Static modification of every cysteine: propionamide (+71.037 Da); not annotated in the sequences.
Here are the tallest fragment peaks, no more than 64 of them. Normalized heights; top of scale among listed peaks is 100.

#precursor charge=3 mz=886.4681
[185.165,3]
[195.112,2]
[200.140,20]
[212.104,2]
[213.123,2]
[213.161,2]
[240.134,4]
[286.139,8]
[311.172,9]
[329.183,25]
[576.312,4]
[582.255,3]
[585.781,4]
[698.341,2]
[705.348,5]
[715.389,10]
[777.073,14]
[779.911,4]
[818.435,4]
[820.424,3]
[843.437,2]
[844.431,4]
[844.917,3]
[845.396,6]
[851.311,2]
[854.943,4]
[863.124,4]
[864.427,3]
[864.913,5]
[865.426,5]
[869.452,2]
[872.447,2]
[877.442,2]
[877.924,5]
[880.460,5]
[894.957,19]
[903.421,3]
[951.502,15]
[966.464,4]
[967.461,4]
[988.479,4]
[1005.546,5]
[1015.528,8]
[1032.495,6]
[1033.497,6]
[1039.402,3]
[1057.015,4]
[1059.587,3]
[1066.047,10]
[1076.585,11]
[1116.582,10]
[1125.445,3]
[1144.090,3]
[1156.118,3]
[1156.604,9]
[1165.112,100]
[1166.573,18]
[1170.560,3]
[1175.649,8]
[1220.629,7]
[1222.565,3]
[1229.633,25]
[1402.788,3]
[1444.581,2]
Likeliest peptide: AKEPTTQITEEVRDQLLEASAATR
Certainty: 99%
Modified residues: none
Molecular formula: C111H189N33O42
Monoisotopic mass: 2656.3668 Da
Share of listed intensity explained: 64%
Bonds covered: 14 of 23
Source protein: Inositol 1,4,5-trisphosphate-gated calcium channel ITPR1 (ITPR1, Q14643)
Position in protein: 1909-1932
Precursor neutral mass: 2656.382 Da
Residues the ladder does not order: A1-K2, V12-D14, Q15-L16, A19-R24
Fragment annotation: 200.140 b2; 311.172 b3-H2O; 329.183 b3; 576.312 y6; 705.348 y7; 715.389 y13++; 777.073 y21+++; 779.911 y14++; 818.435 y8; 844.431 y15++; 854.943 b15-H2O++; 880.460 prec-H2O+++; 894.957 y16++; 951.502 y17++; 1015.528 y18++; 1059.587 y10; 1066.047 y19++; 1116.582 y20++; 1156.118 y21-H2O++; 1156.604 y11-H2O; 1165.112 y21++; 1220.629 y22-H2O++; 1229.633 y22++

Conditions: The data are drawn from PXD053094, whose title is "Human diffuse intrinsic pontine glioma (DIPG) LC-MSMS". Organism: Homo sapiens. The sample: material: anti-Flag immunoprecipitate from whole-cell lysate; extract: Flag affinity pull-down, SDS-PAGE gel bands. For digestion, trypsin was used. Acquisition details: instrument Q Exactive HF, fragmentation HCD.